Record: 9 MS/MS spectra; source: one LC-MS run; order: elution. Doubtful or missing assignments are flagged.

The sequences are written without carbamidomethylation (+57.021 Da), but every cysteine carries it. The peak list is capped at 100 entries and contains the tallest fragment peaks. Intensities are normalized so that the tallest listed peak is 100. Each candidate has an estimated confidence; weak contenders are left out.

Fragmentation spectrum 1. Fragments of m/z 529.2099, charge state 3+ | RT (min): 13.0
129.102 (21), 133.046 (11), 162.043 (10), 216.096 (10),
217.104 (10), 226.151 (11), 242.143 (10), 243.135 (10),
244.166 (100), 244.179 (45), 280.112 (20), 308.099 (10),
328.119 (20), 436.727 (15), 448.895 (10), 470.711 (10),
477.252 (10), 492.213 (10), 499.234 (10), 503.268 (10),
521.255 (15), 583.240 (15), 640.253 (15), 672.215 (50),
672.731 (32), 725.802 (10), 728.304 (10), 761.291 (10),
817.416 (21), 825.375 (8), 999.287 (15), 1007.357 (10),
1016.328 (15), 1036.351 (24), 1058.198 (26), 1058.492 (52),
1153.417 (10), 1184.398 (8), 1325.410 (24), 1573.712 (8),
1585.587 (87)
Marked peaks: -
Plausible peptides: none found

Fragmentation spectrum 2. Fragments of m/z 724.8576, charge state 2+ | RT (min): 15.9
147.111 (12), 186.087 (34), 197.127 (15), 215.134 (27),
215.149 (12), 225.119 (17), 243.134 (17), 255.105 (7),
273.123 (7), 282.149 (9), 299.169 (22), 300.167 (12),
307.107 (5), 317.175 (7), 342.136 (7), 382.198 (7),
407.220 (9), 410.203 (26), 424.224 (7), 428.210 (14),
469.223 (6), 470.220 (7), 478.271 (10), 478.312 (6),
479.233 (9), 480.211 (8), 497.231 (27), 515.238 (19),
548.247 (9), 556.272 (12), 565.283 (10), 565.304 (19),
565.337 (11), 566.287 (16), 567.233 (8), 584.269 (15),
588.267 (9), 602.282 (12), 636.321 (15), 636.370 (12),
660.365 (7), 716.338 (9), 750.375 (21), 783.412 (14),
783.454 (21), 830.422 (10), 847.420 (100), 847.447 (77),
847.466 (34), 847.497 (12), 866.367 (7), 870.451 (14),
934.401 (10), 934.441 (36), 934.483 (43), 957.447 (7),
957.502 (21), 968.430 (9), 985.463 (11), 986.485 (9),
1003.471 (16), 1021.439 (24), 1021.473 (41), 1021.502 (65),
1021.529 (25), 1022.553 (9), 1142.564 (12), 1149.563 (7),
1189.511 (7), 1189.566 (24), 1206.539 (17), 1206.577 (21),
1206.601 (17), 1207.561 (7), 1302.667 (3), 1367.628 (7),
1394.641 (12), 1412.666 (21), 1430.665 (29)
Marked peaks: y1 = 147.111, y4 = 478.271, y5 = 565.304, y7 = 750.375, y8 = 847.447, y8^2 = 424.224, y9 = 934.483, y10 = 1021.502, y11 = 1149.563, y12 = 1206.577, b2 = 243.134, b4 = 428.210, b5 = 515.238, b6 = 602.282, b12 = 1189.511, y8-NH3 = 830.422, y10-CH4SO = 957.502, y10-H2O = 1003.471, y11-H2O^2 = 566.287, y12-NH3 = 1189.566, b2-H2O = 225.119, b3-H2O = 282.149, b4-H2O = 410.203, b5-H2O = 497.231, b6-H2O = 584.269, precursor-NH3^2 = 716.338, int GQS = 273.123
Plausible peptides:
- ELGQSSPNASAM(ox)IK | 0.99
Molecular formula: C59H101N17O23S
Monoisotopic mass: 1447.6977 Da
Bond coverage: 10 of 13
Protein's organism: Opisthorchis viverrini

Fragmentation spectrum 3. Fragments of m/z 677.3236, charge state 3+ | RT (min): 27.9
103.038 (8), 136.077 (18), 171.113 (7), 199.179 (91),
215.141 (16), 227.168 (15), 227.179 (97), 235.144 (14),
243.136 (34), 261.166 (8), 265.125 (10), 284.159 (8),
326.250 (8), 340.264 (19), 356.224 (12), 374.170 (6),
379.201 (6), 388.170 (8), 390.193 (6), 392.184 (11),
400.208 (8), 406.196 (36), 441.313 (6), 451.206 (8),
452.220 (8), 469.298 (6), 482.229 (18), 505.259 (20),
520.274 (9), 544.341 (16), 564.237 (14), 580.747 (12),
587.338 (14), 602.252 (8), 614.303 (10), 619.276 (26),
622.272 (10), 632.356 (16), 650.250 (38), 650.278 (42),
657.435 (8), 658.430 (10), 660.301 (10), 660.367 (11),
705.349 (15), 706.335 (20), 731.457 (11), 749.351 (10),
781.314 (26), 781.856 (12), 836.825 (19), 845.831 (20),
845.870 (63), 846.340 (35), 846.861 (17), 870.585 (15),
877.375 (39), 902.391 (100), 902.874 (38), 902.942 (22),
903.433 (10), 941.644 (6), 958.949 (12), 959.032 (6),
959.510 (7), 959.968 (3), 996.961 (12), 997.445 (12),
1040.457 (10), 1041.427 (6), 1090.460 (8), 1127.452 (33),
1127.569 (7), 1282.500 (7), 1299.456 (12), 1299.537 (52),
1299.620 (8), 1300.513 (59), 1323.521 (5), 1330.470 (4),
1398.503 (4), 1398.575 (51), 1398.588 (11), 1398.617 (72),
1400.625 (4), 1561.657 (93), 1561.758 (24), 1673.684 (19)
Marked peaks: y4 = 482.229, y7 = 877.375, y8 = 1040.457, y9^2 = 564.237, y11 = 1299.537, y11^2 = 650.278, y12 = 1398.588, y13 = 1561.657, y15^2 = 902.391, y16^2 = 958.949, b2 = 227.179, b3 = 340.264, b4 = 469.298, b5 = 632.356, y11-NH3 = 1282.500, y14-NH3 = 1673.684, a2 = 199.179, int EYV-H2O = 374.170, int EYV = 392.184, int LEY = 406.196, immonium Y = 136.077
Plausible peptides:
- LLLEYVGDSYEEHSYGR | 0.99
Molecular formula: C91H132N22O31
Monoisotopic mass: 2028.9429 Da
Bond coverage: 10 of 16

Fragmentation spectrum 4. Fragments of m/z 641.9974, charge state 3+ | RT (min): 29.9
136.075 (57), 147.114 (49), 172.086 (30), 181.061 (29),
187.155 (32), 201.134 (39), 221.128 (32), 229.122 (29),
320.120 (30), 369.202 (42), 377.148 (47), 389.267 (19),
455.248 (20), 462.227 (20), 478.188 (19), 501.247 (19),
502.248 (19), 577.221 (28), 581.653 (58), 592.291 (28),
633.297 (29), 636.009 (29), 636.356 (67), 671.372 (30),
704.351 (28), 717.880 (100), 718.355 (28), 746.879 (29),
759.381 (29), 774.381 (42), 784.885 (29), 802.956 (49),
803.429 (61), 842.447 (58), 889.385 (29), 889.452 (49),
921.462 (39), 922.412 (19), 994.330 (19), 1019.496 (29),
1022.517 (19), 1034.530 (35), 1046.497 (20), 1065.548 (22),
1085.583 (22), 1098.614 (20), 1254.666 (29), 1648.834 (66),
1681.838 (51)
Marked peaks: -
Plausible peptides: unidentified

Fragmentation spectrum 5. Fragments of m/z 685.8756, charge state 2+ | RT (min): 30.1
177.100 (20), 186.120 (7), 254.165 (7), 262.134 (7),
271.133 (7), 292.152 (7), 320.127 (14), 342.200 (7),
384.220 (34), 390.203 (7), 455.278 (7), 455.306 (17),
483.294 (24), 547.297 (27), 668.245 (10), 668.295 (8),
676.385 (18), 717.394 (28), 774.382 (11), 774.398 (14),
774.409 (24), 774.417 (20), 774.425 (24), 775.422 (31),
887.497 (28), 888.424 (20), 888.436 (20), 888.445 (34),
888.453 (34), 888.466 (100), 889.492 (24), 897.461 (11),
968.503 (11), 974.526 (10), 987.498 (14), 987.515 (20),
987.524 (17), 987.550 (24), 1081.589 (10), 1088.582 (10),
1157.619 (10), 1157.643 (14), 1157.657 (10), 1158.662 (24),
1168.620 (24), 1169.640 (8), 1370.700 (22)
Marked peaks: y6 = 676.385, y8 = 888.453, y9 = 987.524, y11 = 1157.643, b4 = 384.220, b5 = 483.294, y7-NH3 = 774.382, a2 = 186.120
Plausible peptides:
- NVGLVPDVPFTGR | 0.90
Molecular formula: C62H99N17O18
Monoisotopic mass: 1369.7354 Da
Bond coverage: 4 of 12
Protein's organism: Opisthorchis viverrini

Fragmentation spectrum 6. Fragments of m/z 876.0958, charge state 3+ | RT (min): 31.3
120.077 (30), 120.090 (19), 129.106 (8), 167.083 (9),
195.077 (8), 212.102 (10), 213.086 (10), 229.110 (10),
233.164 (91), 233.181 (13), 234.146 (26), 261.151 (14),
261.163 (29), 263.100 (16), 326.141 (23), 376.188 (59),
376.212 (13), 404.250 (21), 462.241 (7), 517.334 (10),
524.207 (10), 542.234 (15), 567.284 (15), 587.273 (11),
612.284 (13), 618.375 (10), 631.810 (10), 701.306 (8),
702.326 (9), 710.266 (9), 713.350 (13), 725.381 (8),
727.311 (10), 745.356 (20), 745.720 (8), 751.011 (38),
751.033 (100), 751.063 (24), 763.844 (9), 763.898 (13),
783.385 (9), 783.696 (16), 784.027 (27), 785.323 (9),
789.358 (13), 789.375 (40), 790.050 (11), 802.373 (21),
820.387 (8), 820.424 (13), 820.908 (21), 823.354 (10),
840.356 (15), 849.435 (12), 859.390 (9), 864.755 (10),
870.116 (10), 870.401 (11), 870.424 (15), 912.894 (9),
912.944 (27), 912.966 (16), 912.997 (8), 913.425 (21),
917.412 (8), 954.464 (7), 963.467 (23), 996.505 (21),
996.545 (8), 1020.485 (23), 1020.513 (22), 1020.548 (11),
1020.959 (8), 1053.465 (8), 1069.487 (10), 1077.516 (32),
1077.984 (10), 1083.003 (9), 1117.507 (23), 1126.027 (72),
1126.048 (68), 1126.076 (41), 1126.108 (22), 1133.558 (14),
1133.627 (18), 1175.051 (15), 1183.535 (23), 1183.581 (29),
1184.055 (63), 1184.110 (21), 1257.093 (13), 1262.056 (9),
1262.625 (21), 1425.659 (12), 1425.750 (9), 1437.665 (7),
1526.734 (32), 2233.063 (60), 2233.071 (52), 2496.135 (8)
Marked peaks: y2 = 234.146, y4 = 404.250, y5 = 517.334, y6 = 618.375, y8 = 849.435, y9 = 996.505, y10 = 1133.558, y10^2 = 567.284, y11 = 1262.625, y11^2 = 631.810, y12 = 1425.659, y12^2 = 713.350, y13 = 1526.734, y14^2 = 820.424, y16^2 = 912.944, y17^2 = 963.467, y18^2 = 1020.485, y19^2 = 1077.516, y20^2 = 1126.048, y20^3 = 751.033, y21^2 = 1183.535, y21^3 = 789.375, y22^2 = 1257.093, b2 = 261.163, b3 = 376.188, b5 = 587.273, b7 = 802.373, b8 = 859.390, y17-H2O^2 = 954.464, y20-H2O = 2233.071, y21-NH3^2 = 1175.051, y22-NH3 = 2496.135, b11-H2O = 1183.581, a2 = 233.164, precursor-NH3^3 = 870.424
Plausible peptides:
- LFDPNNTGQITYEHFCATLGISK | 0.99
Molecular formula: C117H176N30O37S
Monoisotopic mass: 2625.2533 Da
Bond coverage: 19 of 22
Protein's organism: Opisthorchis viverrini

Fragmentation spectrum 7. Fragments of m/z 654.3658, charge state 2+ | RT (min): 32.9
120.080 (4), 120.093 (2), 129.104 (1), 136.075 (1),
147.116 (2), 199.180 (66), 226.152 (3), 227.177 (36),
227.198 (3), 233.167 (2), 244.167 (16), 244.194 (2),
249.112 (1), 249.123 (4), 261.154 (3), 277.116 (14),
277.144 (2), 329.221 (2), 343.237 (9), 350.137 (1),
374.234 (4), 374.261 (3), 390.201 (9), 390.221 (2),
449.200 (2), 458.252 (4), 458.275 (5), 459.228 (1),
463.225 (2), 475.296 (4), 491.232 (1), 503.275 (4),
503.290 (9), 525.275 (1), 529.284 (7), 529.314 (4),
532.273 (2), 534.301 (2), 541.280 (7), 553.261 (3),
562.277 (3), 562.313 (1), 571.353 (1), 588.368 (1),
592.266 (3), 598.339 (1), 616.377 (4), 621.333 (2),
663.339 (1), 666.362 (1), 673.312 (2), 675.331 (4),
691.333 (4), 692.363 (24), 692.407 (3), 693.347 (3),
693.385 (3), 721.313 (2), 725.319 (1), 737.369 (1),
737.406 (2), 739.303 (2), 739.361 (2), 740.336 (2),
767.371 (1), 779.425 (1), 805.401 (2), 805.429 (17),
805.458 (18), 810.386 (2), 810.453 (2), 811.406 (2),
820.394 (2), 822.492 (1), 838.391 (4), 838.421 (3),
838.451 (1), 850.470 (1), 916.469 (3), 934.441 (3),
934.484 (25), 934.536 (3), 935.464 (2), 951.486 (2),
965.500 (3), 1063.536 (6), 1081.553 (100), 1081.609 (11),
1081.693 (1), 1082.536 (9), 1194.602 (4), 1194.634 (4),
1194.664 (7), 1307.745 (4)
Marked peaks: y2 = 244.167, y3 = 343.237, y4 = 458.252, y6 = 692.363, y7 = 805.458, y8 = 934.484, y9 = 1081.553, y9^2 = 541.280, y10 = 1194.634, b2 = 227.177, b4 = 503.290, b5 = 616.377, b6 = 779.425, b7 = 850.470, b8 = 965.500, y1-H2O = 129.104, y6-NH3 = 675.331, y8-H2O = 916.469, y8-NH3^2 = 459.228, y9-H2O = 1063.536, y9-H2O^2 = 532.273, a2 = 199.180, a4 = 475.296, int YAD = 350.137, int IFE = 390.201, int YADV = 449.200, immonium F = 120.080, immonium Y = 136.075
Plausible peptides:
- IIFELYADVPK | 0.99
Molecular formula: C64H98N12O17
Monoisotopic mass: 1306.7173 Da
Bond coverage: 9 of 10
Protein's organism: Opisthorchis viverrini

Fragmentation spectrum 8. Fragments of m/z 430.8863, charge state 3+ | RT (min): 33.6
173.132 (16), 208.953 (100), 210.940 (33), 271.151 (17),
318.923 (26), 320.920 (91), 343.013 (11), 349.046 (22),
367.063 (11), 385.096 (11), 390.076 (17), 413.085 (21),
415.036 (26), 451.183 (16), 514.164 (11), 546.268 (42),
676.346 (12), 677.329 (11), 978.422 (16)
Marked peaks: -
Plausible peptides: none found

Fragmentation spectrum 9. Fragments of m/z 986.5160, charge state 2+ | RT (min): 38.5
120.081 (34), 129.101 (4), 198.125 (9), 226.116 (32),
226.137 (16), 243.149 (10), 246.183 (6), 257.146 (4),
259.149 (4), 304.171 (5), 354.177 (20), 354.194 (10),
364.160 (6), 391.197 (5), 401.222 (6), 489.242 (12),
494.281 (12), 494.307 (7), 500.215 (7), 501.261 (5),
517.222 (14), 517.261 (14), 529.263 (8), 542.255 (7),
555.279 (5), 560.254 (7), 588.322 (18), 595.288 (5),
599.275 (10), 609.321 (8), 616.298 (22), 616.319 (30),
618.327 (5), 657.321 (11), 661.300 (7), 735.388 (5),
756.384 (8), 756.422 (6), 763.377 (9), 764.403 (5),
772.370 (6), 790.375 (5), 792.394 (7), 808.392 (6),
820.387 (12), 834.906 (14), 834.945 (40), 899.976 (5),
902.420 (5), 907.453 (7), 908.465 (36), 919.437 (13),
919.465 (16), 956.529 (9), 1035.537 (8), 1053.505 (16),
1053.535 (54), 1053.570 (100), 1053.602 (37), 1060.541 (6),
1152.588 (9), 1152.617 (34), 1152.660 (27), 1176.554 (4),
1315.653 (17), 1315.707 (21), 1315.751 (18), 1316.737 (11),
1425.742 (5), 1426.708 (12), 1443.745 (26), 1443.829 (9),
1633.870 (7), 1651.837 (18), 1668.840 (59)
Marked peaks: y2 = 246.183, y4 = 494.307, y5 = 609.321, y6 = 756.384, y9 = 1053.570, y10 = 1152.617, y11 = 1315.707, y12 = 1443.745, y14 = 1668.840, y14^2 = 834.945, y15^2 = 908.465, b3 = 304.171, b4 = 401.222, b7 = 820.387, b8 = 919.465, y9-H2O = 1035.537, y12-H2O = 1425.742, y12-NH3 = 1426.708, y14-NH3 = 1651.837, a2 = 129.101, int PQ-CO = 198.125, int PQ = 226.116, int PQQ = 354.177, int QYV = 391.197, immonium F = 120.081
Plausible peptides:
- GVFPQQYVPTVFDTFVK | 0.99
Molecular formula: C96H138N20O25
Monoisotopic mass: 1971.0142 Da
Bond coverage: 11 of 16
Protein's organism: Opisthorchis viverrini

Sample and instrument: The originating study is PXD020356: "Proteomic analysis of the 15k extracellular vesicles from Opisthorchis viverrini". The sample originates from Opisthorchis viverrini. Sample details: material: extracellular vesicles pelleting at 15,000 g (microvesicles); extract: EV cargo (luminal) proteins. The peptides result from digestion with trypsin. The mass spectrometer was TripleTOF 6600.